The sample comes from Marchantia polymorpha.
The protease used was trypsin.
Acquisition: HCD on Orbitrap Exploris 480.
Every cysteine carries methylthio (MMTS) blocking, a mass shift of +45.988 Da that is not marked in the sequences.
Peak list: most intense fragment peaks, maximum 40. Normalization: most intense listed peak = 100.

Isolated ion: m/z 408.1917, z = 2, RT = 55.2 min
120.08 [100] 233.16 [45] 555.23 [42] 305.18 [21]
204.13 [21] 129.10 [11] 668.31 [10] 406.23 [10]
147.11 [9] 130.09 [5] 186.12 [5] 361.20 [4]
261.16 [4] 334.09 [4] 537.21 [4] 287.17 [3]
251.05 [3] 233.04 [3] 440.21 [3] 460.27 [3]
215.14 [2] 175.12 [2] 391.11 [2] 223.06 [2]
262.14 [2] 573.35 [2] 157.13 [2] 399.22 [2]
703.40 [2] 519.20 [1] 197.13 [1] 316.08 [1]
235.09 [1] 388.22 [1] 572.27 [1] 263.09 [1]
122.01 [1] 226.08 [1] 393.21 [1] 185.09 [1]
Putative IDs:
1. FICTTGK, firm
Mods: only the fixed ones | Precursor mass error: -3.5 ppm | Intensity explained: 88% | Protein: Green fluorescent protein (GFP, P42212) | Location: 46-52 | Precursor neutral mass: 814.369 Da
Peak identities: [(120.08, "imm. F"), (129.10, "y1-H2O"), (130.09, "y1-NH3"), (147.11, "y1"), (186.12, "y2-H2O"), (204.13, "y2"), (223.06, "internal-CT-CO"), (233.04, "internal-CT-H2O"), (233.16, "a2"), (235.09, "internal-IC-CO"), (251.05, "internal-CT"), (261.16, "b2"), (263.09, "internal-IC"), (287.17, "y3-H2O"), (305.18, "y3"), (388.22, "y4-H2O"), (406.23, "y4"), (537.21, "y5-H2O"), (555.23, "y5"), (668.31, "y6")]